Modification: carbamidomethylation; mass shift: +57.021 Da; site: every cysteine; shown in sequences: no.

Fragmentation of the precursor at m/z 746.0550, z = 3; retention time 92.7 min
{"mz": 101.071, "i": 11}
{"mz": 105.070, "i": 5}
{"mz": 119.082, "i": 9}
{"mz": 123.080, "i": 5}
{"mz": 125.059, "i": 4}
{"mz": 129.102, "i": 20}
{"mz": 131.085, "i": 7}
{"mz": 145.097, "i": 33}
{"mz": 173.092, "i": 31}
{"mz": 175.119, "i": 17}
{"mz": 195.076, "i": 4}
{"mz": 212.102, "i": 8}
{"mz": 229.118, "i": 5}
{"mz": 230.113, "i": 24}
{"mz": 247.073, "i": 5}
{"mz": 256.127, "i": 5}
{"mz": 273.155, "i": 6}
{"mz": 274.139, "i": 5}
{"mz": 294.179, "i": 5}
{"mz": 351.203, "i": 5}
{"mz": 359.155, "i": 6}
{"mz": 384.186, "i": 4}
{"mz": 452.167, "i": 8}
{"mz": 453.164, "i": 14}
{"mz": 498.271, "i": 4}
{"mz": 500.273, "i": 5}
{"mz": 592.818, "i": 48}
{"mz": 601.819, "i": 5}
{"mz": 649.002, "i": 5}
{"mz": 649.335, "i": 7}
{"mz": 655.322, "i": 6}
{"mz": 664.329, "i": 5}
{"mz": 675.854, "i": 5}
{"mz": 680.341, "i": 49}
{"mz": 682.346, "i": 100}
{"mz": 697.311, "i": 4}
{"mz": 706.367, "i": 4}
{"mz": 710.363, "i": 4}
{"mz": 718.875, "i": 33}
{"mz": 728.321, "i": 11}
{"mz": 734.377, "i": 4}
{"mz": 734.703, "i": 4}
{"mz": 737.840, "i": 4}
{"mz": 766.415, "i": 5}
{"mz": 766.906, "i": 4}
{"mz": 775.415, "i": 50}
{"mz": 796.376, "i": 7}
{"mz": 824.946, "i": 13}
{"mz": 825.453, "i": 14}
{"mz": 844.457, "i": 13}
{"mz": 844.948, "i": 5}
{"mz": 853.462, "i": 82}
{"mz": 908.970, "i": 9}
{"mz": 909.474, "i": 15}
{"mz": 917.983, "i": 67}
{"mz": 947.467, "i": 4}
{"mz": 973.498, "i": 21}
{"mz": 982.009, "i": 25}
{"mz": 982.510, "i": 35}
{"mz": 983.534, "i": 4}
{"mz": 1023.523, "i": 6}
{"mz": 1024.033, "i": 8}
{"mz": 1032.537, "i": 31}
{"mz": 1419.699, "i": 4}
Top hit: TATQEGVISFW[Oxidation]RGNTANVIR
Probability: 70%
Alternatives: something else (30%)
Peaks accounted for: 175.12 y_1; 844.46 y_8; 601.82 y_10++; 718.88 y_12++; 775.42 y_13++; 824.95 y_14++; 853.46 y_15++; 917.98 y_16++; 982.01 y_17++; 1032.54 y_18++; 173.09 b_2; 274.14 b_3; 983.53 y_9-NH3; 592.82 y_10-H2O++; 1419.70 y_12-NH3; 710.36 y_12-NH3++; 766.42 y_13-H2O++; 766.91 y_13-NH3++; 844.95 y_15-NH3++; 908.97 y_16-H2O++; 909.47 y_16-NH3++; 973.50 y_17-NH3++; 1023.52 y_18-H2O++; 1024.03 y_18-NH3++; 256.13 b_3-H2O; 384.19 b_4-H2O; 145.10 a_2; 212.10 TQ-H2O internal; 230.11 TQ internal; 359.16 TQE internal; 101.07 Imm-Q; 825.45 y_14++ 13C; 982.51 y_17++ 13C

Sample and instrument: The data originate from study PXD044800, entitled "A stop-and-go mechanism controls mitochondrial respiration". Taxon: Saccharomyces cerevisiae. Sample conditions: material: mitochondria. Proteolysis was carried out with trypsin. Spectra from Orbitrap Exploris 480.